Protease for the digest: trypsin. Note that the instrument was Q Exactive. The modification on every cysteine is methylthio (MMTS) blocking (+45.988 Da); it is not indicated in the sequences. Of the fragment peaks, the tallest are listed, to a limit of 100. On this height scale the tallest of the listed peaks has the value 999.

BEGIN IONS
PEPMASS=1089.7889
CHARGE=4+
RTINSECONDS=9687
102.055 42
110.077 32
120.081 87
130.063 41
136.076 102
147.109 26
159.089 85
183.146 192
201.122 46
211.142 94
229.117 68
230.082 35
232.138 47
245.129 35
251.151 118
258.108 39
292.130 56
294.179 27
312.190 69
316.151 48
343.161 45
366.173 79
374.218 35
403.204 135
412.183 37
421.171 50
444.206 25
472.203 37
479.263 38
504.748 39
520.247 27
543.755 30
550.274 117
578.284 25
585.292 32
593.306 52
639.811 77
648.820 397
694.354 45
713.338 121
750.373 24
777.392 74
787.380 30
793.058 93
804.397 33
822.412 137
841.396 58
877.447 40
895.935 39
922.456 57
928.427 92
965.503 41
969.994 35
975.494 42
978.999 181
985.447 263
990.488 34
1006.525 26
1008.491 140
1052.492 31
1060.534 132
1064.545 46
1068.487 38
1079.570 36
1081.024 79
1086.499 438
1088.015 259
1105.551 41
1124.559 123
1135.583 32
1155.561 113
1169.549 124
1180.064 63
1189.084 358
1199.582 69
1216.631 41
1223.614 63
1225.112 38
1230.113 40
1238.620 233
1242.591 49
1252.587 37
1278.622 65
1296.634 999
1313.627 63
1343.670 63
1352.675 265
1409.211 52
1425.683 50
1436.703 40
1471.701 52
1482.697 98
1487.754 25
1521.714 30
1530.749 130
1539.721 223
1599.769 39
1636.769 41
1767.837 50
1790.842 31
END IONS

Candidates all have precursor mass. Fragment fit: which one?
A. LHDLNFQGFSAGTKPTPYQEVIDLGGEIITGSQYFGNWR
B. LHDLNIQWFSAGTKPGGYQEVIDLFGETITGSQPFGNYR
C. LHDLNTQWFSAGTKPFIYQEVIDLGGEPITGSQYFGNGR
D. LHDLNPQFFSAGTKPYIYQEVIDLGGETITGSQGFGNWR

Candidate C.

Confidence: 0.99
Fragment assignments:
102.055,imm. E
120.081,imm. F
136.076,imm. Y
159.089,imm. W
201.122,internal DL-CO
211.142,internal PI
229.117,internal DL
232.138,y2+
245.129,internal PF
251.151,b2+
258.108,internal QE
292.130,internal YQ
294.179,internal PIT-H2O
312.190,internal PIT
343.161,internal DLN
366.173,b3+
403.204,y4+
421.171,internal YQE
444.206,internal DLNT
479.263,b4+
504.748,b8++
543.755,y10++
550.274,y5+
578.284,b9++
593.306,b5+
639.811,y12-H2O++
648.820,y12++
694.354,b6+
713.338,y6+
793.058,b20+++
804.397,b7-H2O+
822.412,b7+
841.396,y7+
922.456,b16++
928.427,y8+
969.994,b17-H2O++
978.999,b17++
985.447,y9+
990.488,y19++
1008.491,b8+
1060.534,b18++
1068.487,y10-H2O+
1086.499,y10+
1124.559,b19++
1155.561,b9+
1189.084,b20++
1199.582,y11+
1230.113,b21-NH3++
1238.620,b21++
1242.591,b10+
1278.622,y12-H2O+
1296.634,y12+
1313.627,b11+
1343.670,b23-H2O++
1352.675,b23++
1409.211,b24++
1425.683,y13+
1471.701,b13+
1482.697,y14+
1521.714,y15-H2O+
1530.749,b27++
1539.721,y15+
1767.837,y17+